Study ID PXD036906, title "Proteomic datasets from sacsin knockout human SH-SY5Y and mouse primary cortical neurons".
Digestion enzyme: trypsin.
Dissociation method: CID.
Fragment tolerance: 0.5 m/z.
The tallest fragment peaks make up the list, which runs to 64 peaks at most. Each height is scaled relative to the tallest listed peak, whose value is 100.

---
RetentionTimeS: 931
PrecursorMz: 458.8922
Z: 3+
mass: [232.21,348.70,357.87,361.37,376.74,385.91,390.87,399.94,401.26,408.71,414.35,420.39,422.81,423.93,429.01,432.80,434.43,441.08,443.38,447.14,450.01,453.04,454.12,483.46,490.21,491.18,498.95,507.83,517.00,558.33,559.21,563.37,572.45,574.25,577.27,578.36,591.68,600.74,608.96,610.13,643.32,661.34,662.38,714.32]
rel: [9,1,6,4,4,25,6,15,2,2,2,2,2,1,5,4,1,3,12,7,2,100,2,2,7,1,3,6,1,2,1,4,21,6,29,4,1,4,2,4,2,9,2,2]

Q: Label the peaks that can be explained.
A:
- 232.21: y2 +GR
- 490.21: y4 +EE
- 577.27: y5 +S
- 714.32: y6 +H
- 357.87: y6++
- 574.25: b3 +(tmt)-LAC(cam)
- 661.34: b4 +S
- 399.94: b5++ +H
- 443.38: b6++ +S
- 572.45: b8++ +EE
- 600.74: b9++ +G
- 453.04: precursor-H2O+++
- 491.18: y4 iso1
- 578.36: y5 iso1
- 662.38: b4 iso1

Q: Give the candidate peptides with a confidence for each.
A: (tmt)-LAC(cam)SHSEEGR - confident